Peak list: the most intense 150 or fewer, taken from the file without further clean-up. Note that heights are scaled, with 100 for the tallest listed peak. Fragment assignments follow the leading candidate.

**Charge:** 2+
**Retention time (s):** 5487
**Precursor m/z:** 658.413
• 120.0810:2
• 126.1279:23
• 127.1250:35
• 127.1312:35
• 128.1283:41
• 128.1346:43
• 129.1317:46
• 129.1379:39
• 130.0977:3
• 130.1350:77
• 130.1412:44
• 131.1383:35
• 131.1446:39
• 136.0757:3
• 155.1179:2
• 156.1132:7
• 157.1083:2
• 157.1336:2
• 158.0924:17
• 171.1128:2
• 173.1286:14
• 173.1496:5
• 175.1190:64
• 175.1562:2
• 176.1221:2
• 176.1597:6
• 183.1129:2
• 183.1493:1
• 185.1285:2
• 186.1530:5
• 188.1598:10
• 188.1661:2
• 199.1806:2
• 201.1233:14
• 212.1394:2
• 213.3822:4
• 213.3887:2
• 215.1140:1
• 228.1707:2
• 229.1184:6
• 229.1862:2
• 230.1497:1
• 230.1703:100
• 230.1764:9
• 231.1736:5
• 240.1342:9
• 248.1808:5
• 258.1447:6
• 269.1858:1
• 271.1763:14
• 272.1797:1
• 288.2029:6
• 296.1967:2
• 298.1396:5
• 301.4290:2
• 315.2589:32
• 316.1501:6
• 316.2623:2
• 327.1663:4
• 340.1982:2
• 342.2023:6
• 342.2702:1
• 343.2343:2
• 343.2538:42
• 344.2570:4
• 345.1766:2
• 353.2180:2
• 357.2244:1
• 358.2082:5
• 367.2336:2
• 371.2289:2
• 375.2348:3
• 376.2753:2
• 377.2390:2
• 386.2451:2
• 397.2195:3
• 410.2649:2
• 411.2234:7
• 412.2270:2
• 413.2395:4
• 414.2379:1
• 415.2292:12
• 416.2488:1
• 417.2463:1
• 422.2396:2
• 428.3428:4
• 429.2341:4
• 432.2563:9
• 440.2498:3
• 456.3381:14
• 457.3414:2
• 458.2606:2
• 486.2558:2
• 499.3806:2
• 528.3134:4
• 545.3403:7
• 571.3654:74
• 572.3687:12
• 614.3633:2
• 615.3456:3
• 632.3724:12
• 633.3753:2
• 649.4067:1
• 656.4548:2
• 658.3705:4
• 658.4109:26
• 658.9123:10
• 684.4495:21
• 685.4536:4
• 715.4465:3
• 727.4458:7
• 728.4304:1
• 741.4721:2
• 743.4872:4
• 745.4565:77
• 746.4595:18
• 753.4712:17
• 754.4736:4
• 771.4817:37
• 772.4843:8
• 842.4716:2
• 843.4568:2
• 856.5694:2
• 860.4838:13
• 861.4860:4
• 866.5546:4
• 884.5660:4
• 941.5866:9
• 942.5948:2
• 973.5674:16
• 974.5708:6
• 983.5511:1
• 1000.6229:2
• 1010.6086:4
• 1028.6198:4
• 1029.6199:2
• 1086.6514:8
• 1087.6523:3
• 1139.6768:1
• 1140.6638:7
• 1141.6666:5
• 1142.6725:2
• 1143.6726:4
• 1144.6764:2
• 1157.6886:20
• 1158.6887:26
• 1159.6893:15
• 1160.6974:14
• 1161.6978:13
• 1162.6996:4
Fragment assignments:
175.1190,y1 +R
288.2029,y2 +L
375.2348,y3 +S
432.2563,y4 +G
545.3403,y5 +I
632.3724,y6 +S
745.4565,y7 +I
860.4838,y8 +D
973.5674,y9 +I
343.2538,b1 +[TMT6plex]-L
456.3381,b2 +I
571.3654,b3 +D
684.4495,b4 +I
771.4817,b5 +S
884.5660,b6 +I
941.5866,b7 +G
1028.6198,b8 +S
157.1083,y1-18
158.0924,y1-17
271.1763,y2-17
357.2244,y3-18
358.2082,y3-17
415.2292,y4-17
528.3134,y5-17
614.3633,y6-18
615.3456,y6-17
727.4458,y7-18
728.4304,y7-17
842.4716,y8-18
843.4568,y8-17
753.4712,b5-18
866.5546,b6-18
1010.6086,b8-18
315.2589,a1
428.3428,a2
656.4548,a4
743.4872,a5
856.5694,a6
1000.6229,a8
649.4067,precursor-18^2
658.4109,precursor^2
171.1128,internal-IG
173.1286,internal-IS-28
183.1129,internal-IS-18
201.1233,internal-IS
229.1184,internal-ID
240.1342,internal-SIG-18
258.1447,internal-SIG
298.1396,internal-DIS-18
316.1501,internal-DIS
342.2023,internal-IDI
345.1766,internal-SIGS
371.2289,internal-ISIG
429.2341,internal-IDIS
230.1703,tag ion
126.1279,tag reporter
127.1250,tag reporter
127.1312,tag reporter
128.1283,tag reporter
128.1346,tag reporter
129.1317,tag reporter
129.1379,tag reporter
130.1350,tag reporter
130.1412,tag reporter
131.1383,tag reporter
131.1446,tag reporter
176.1221,y1 13C
231.1736,tag ion 13C
272.1797,y2-17 13C
316.2623,a1 13C
344.2570,b1 13C
457.3414,b2 13C
572.3687,b3 13C
633.3753,y6 13C
658.9123,precursor^2 13C
685.4536,b4 13C
746.4595,y7 13C
754.4736,b5-18 13C
772.4843,b5 13C
861.4860,y8 13C
942.5948,b7 13C
974.5708,y9 13C
1029.6199,b8 13C
Leading candidate: [TMT6plex]-LIDISIGSLR
Conf.: confident
PTMs: a TMT 6/10/11-plex tag on the N-terminus | Bond coverage: 9 of 9 | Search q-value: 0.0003 | Source protein: Kinase suppressor of Ras 1 (Ksr1, Q61097)

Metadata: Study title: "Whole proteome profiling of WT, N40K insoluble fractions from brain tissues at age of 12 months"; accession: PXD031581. The sample material stems from Mus musculus. Recorded for this sample: run type: fraction series; material: hippocampus; time: 12 months of age; extract: RIPA-insoluble fraction (8 M urea, 2% SDS); tmt mix: wild type and N40K transgenic; fraction: 29. Digest: trypsin. Instrument: Q Exactive HF; fragmentation: HCD.